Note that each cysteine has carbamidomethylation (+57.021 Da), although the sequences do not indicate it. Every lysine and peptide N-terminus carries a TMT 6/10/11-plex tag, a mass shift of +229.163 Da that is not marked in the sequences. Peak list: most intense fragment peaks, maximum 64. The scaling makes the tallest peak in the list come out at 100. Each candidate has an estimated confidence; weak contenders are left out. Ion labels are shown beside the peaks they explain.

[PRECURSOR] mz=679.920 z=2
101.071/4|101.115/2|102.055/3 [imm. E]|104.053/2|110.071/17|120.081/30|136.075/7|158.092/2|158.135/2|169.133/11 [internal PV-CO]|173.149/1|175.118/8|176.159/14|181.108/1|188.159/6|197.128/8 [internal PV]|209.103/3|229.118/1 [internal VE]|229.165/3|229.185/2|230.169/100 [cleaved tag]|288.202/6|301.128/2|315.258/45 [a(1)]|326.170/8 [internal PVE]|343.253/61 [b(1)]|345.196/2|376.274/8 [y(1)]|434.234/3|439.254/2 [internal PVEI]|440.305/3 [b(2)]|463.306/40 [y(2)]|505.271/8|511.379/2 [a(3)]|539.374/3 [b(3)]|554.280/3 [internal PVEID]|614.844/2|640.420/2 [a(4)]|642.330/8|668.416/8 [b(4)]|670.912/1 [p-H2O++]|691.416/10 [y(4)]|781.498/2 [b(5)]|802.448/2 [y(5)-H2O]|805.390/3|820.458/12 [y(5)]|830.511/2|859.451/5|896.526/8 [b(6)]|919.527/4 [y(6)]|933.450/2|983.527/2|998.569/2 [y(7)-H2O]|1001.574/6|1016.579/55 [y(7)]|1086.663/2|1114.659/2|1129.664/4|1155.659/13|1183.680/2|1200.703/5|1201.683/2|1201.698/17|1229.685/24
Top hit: LPVEIDSK
Chance of being right: 0.99
Alternatives: nothing close
Theoretical neutral mass: 1357.8223 Da; Explained intensity: 64%; Cleavages seen: 7 of 7; Protein match: Ferroptosis suppressor protein 1 (NEMVEDRAFT_v1g164994, A7S0N6); Protein positions: 70-77; Measured neutral mass: 1357.825 Da

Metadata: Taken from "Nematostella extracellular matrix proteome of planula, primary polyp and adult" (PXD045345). Sample: Nematostella vectensis. The proteins had been digested by trypsin. For these measurements the instrument was Q Exactive.